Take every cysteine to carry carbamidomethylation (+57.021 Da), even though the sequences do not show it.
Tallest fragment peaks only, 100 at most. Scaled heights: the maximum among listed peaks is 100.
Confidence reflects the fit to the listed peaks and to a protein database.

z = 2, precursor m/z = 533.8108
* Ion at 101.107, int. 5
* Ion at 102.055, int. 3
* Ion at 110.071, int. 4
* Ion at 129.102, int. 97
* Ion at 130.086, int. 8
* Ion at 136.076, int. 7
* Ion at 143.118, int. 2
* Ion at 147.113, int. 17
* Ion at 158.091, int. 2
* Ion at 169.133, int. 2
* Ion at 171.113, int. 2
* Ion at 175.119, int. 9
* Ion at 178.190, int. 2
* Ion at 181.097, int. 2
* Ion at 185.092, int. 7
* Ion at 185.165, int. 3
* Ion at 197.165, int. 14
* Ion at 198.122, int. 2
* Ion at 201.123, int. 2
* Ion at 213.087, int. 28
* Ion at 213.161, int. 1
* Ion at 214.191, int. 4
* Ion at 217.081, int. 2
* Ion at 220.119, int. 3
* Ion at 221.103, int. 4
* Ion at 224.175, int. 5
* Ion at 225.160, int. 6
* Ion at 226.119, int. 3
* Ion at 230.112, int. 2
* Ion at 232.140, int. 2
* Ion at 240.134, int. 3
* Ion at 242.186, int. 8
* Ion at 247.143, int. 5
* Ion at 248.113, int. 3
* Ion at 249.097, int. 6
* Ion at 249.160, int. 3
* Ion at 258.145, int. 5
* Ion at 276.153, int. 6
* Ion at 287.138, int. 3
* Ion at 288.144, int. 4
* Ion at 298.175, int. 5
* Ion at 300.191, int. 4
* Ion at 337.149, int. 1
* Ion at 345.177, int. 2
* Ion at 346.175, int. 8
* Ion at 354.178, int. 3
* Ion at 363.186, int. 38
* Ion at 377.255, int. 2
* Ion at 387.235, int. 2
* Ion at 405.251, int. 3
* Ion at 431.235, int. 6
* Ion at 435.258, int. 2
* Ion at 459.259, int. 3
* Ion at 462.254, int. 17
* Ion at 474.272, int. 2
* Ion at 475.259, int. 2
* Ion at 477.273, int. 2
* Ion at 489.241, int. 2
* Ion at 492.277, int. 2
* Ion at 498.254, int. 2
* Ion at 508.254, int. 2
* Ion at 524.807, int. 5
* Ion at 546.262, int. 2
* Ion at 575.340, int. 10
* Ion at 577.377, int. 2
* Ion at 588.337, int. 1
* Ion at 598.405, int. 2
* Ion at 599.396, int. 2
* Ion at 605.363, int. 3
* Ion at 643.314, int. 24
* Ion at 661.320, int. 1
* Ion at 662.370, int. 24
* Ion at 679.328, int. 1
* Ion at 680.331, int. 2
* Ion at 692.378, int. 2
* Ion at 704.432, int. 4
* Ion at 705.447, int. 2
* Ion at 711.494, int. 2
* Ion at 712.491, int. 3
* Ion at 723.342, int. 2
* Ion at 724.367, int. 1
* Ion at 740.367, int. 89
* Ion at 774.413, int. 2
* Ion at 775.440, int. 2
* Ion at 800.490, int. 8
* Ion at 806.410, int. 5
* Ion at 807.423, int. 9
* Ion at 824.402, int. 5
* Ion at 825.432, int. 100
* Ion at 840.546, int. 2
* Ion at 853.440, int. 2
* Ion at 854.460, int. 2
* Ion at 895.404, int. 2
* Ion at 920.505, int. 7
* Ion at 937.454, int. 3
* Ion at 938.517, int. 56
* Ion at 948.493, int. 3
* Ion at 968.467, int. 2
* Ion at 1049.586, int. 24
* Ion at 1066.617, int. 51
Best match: KLYSLVSEK
Confidence: 99%
Chemical formula: C49H83N11O15
Interpreted peaks: 147.113 = y1 | 276.153 = y2 | 363.186 = y3 | 462.254 = y4 | 575.340 = y5 | 662.370 = y6 | 825.432 = y7 | 938.517 = y8 | 242.186 = b2 | 405.251 = b3 | 492.277 = b4 | 605.363 = b5 | 704.432 = b6 | 920.505 = b8 | 129.102 = y1-H2O | 130.086 = y1-NH3 | 258.145 = y2-H2O | 345.177 = y3-H2O | 807.423 = y7-H2O | 224.175 = b2-H2O | 225.160 = b2-NH3 | 387.235 = b3-H2O | 474.272 = b4-H2O | 475.259 = b4-NH3 | 588.337 = b5-NH3 | 101.107 = a1 | 214.191 = a2 | 377.255 = a3 | 524.807 = parent-H2O++ | 1066.617 = parent | 185.165 = internal LV-CO | 201.123 = internal SL | 213.161 = internal LV | 217.081 = internal SE | 300.191 = internal SLV | 102.055 = imm E | 136.076 = imm Y

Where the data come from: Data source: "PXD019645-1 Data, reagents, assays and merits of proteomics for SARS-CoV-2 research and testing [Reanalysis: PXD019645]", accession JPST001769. Digested with trypsin. Acquired on Orbitrap Fusion Lumos.